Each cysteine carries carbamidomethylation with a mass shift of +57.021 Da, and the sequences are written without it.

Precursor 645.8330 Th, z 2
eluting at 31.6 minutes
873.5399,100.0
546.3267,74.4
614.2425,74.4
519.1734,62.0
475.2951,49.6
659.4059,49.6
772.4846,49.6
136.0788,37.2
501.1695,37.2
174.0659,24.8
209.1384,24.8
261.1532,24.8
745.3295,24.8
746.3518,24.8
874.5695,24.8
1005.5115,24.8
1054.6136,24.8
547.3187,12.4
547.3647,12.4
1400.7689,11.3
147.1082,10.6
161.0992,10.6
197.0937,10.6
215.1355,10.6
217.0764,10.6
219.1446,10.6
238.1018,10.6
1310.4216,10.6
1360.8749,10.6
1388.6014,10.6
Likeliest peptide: (ac)-MDETLIATINK, firm, 99%
Modifications: acetylation on the N-terminus | Molecular formula: C55H95N13O20S | Explained intensity: 62% | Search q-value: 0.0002 | Order not fixed by the main ion series: M1-E3, T8-I9, N10-K11
Peak identities:
  261.15 y2
  475.30 y4
  501.17 b4-H2O
  519.17 b4
  546.33 y5
  614.24 b5-H2O
  659.41 y6
  745.33 b6
  772.48 y7
  873.54 y8

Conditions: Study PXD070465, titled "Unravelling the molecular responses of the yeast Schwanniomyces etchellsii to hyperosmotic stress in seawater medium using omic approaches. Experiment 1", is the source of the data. Recorded for this sample: organism: Schwanniomyces etchellsii; strain: CECT 11406; material: yeast cells. The digest was prepared with trypsin. Acquired on TripleTOF 6600+.